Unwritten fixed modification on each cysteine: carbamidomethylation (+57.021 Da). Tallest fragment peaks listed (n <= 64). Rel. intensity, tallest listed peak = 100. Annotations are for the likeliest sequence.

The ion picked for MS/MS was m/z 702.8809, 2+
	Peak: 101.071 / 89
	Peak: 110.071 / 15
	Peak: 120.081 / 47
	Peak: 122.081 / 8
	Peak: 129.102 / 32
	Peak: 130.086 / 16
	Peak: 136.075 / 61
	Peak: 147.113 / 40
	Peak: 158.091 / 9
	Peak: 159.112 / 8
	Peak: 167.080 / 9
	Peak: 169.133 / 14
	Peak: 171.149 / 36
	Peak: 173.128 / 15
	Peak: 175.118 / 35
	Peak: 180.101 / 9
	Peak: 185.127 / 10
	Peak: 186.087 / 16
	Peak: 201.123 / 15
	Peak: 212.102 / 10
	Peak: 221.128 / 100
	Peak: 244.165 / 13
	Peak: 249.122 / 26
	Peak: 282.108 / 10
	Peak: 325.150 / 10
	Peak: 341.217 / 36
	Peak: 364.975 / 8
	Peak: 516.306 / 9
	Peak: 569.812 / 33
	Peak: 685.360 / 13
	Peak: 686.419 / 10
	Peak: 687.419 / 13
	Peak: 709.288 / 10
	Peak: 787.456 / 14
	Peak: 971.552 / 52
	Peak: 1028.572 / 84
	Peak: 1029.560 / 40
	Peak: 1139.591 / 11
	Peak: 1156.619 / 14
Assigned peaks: 175.12 is y(1), 516.31 is y(4), 686.42 is y(6), 787.46 is y(7), 971.55 is y(9), 1028.57 is y(10), 1156.62 is y(11), 249.12 is b(2), 158.09 is y(1)-NH3, 1139.59 is y(11)-NH3, 569.81 is y(11)-H2O²⁺, 221.13 is a(2), 186.09 is internal QG, 101.07 is imm Q, 120.08 is imm F
Candidate peptides:
* TFQGP[Oxidation]ATGIIVER	75%
* something else	25%
Neutral mass: 1403.747 Da

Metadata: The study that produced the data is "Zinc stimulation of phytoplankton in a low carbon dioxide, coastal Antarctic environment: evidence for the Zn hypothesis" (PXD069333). Conditions of this sample: organism: marine phytoplankton community (marine metagenome); material: seawater particulate biomass on GFF filter; setting: coastal Antarctic surface ocean, shipboard incubation; treatment: zinc. The peptides come from proteins digested with trypsin. Data were collected on Orbitrap Fusion.